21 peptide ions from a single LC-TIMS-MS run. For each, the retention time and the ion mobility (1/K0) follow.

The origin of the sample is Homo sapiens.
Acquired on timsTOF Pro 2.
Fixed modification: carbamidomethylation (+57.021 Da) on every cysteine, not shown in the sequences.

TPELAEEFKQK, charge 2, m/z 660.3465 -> 1/K0 1.014, RT 45.2 min
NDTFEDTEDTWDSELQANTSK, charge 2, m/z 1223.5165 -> 1/K0 1.276, RT 73.7 min
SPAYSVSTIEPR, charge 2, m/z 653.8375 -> 1/K0 0.994, RT 53.7 min
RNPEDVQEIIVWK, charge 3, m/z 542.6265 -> 1/K0 0.851, RT 67.0 min
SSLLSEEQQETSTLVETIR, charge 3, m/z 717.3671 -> 1/K0 0.985, RT 86.2 min
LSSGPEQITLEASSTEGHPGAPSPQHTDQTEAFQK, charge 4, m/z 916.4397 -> 1/K0 1.039, RT 58.5 min
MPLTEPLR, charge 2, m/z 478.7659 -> 1/K0 0.869, RT 55.0 min
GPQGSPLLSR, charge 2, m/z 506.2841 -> 1/K0 0.869, RT 41.9 min
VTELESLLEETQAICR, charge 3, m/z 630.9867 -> 1/K0 0.895, RT 92.0 min
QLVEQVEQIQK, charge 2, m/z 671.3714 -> 1/K0 0.991, RT 54.1 min
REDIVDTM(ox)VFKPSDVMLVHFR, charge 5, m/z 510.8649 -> 1/K0 0.861, RT 79.2 min
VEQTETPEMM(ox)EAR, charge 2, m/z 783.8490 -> 1/K0 1.032, RT 37.5 min
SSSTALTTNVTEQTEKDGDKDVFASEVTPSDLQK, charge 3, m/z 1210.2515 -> 1/K0 1.294, RT 67.0 min
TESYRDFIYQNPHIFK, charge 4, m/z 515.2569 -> 1/K0 0.850, RT 66.2 min
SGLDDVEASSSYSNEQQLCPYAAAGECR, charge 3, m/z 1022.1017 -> 1/K0 1.052, RT 68.5 min
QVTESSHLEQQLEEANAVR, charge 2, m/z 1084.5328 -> 1/K0 1.253, RT 57.4 min
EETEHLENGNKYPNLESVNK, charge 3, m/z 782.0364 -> 1/K0 0.963, RT 45.7 min
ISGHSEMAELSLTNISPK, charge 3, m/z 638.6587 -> 1/K0 0.964, RT 65.4 min
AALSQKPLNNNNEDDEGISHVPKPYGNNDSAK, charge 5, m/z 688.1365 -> 1/K0 0.967, RT 48.6 min
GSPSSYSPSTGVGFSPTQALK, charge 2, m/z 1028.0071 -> 1/K0 1.186, RT 67.3 min
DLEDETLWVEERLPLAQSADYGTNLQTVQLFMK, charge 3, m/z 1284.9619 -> 1/K0 1.238, RT 103.7 min